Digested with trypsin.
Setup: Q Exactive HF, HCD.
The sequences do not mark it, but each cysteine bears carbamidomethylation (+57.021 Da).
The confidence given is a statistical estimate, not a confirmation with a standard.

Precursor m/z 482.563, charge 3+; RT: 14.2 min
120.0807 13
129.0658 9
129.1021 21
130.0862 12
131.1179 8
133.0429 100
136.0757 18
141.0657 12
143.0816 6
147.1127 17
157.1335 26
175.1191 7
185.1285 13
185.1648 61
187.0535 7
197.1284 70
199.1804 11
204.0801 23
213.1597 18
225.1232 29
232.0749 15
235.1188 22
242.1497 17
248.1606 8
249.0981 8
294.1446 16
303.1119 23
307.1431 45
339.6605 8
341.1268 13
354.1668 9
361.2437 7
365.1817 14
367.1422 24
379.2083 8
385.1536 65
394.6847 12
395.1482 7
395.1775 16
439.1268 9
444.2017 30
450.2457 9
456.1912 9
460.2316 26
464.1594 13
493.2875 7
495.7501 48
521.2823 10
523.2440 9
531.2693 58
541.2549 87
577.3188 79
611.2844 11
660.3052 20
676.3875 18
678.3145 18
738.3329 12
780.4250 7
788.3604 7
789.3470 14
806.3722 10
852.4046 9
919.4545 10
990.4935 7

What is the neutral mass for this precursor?
Taking the proton mass 1.00728 off the m/z and then multiplying by 3 gives 1444.667 Da.

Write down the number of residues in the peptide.
12 residues long.

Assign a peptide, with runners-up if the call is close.
[Gln->pyro-Glu]-QLCAALQHPHCK
Match confidence: very high, 99%

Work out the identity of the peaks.
129.1021 = y1-H2O, 130.0862 = y1-NH3, 133.0429 = C(cam) immonium, 143.0816 = int AA, 147.1127 = y1, 157.1335 = int AL-CO, 185.1285 = int AL, 197.1284 = a2, 204.0801 = int CA-CO, 225.1232 = b2, 232.0749 = int CA, 235.1188 = int HP, 242.1497 = int LQ, 303.1119 = int CAA, 307.1431 = y2, 339.6605 = y5²⁺, 367.1422 = b3-H2O, 379.2083 = int LQH, 385.1536 = b3, 395.1482 = int PHC, 395.1775 = y6-NH3²⁺, 444.2017 = y3, 450.2457 = int ALQH, 456.1912 = b4, 460.2316 = y7²⁺, 495.7501 = y8²⁺, 523.2440 = y4-H2O, 531.2693 = y9²⁺, 541.2549 = y4, 611.2844 = y10²⁺, 678.3145 = y5, 789.3470 = y6-NH3, 806.3722 = y6, 919.4545 = y7, 990.4935 = y8

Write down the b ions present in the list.
b2, b3 and b4.